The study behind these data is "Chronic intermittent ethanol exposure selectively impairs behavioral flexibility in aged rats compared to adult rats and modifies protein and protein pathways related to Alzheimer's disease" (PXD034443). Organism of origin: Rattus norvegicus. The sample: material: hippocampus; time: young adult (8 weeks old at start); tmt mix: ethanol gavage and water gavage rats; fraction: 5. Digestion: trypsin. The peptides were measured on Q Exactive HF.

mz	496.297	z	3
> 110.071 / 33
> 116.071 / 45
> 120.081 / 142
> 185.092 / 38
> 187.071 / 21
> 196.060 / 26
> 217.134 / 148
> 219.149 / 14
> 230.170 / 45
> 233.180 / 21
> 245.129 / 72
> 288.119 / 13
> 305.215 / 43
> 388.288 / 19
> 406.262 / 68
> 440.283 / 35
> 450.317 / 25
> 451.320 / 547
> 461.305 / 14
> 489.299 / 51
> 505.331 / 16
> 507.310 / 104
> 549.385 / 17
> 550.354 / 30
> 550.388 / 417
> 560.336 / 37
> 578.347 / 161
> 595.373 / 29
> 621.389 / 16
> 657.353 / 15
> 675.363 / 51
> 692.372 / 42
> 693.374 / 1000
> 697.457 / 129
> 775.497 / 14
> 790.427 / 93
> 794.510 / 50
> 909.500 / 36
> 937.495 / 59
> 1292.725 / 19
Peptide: [+304.2071]-TTADPFVK[+304.2071] (99%)
Formula: C56[13C]14H113N11[15N]4O19; Monoisotopic mass: 1485.8688 Da; Bonds covered: 7 of 7; From protein: Synaptotagmin-12 (Syt12, P97610); Residues: 317-324; Organism: Rattus norvegicus; Observed mass: 1485.869 Da; Order not shown by the fragments: none
Labelled peaks: 693.374 -> b4+ | 451.320 -> y1+ | 550.388 -> y2+ | 578.347 -> b3+ | 217.134 -> PF-CO internal | 120.081 -> imm(F) | 697.457 -> y3+ | 507.310 -> b2+ | 790.427 -> b5+ | 245.129 -> PF internal | 406.262 -> b1+ | 937.495 -> b6+ | 489.299 -> b2-H2O+ | 675.363 -> b4-H2O+ | 794.510 -> y4+ | 305.215 -> intact tag | 560.336 -> b3-H2O+ | 909.500 -> a6+ | 550.354 -> a3+ | 187.071 -> AD internal | 288.119 -> TAD internal